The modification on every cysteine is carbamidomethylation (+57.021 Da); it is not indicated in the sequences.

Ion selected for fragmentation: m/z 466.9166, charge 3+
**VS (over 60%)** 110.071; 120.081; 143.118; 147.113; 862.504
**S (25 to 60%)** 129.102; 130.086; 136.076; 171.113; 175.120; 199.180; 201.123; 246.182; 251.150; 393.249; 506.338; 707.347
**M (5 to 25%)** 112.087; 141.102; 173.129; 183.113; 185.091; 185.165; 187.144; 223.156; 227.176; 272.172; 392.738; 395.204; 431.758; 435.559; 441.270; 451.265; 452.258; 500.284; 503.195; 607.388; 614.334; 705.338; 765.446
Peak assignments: y1 (147.113), y2 (246.182), y3 (393.249), y4 (506.338), y5 (607.388), y7 (765.446), y8 (862.504), y8^2+ (431.758), y9^2+ (500.284), y11^2+ (614.334), y1-18 (129.102), y1-17 (130.086), int PS (185.091), int LH-28 (223.156), int LH (251.150), Imm-H (110.071), Imm-F (120.081)
Assignment: NGDLHPSATLFVK (prob. 99%)
Mods: none
Elemental formula: C63H99N17O19
Share of listed intensity explained: 57%
Bonds covered: 9 of 12
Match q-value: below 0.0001
Protein match: 1-phosphatidylinositol 4,5-bisphosphate phosphodiesterase delta-1 (Plcd1, Q8R3B1)
Position in protein: 739-751
Protein's organism: Mus musculus
Observed mass: 1397.728 Da
Residues whose order the peaks leave open: N1-G2, D3-L4, S7-A8

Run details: The study's record names Homo sapiens and Mus musculus. Recorded for this sample: strain: C57BL/6; material: cerebellum; genotype: Sacs knockout; extract: whole tissue lysate (8 M urea); method: Orbitrap Exploris 480. Cleaved with trypsin. Which fragmentation method? HCD.